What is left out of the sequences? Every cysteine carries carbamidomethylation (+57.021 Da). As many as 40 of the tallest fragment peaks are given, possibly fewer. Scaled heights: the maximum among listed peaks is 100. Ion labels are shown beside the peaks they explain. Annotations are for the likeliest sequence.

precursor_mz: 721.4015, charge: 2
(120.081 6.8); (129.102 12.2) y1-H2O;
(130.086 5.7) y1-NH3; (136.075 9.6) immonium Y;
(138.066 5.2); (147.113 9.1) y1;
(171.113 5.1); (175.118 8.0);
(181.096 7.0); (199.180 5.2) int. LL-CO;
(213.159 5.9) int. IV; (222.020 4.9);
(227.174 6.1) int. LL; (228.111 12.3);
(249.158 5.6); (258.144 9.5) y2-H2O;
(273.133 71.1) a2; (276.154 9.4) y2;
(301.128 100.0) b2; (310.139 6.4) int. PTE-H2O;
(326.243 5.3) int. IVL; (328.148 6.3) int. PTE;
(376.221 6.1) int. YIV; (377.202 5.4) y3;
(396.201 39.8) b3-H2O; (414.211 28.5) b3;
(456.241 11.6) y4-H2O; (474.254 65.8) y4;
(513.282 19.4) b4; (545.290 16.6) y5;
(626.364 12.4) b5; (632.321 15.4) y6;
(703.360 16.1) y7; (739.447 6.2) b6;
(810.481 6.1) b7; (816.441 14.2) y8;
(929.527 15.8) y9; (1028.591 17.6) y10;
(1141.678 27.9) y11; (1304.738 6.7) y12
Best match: HYIVLLASAPTEK
Estimated probability: 99%
Calculated mass: 1440.7977 Da; Precursor error: -6.4 ppm; Cleavages seen: 12 of 12; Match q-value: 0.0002; Precursor neutral mass: 1440.788 Da; Order not shown by the fragments: none

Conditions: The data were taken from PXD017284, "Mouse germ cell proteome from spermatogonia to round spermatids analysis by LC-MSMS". This sample is of Mus musculus origin. Recorded for this sample: material: male germ cells; fraction: fraction 4. Protease for the digest: trypsin. Instrument and fragmentation method: Q Exactive HF, HCD.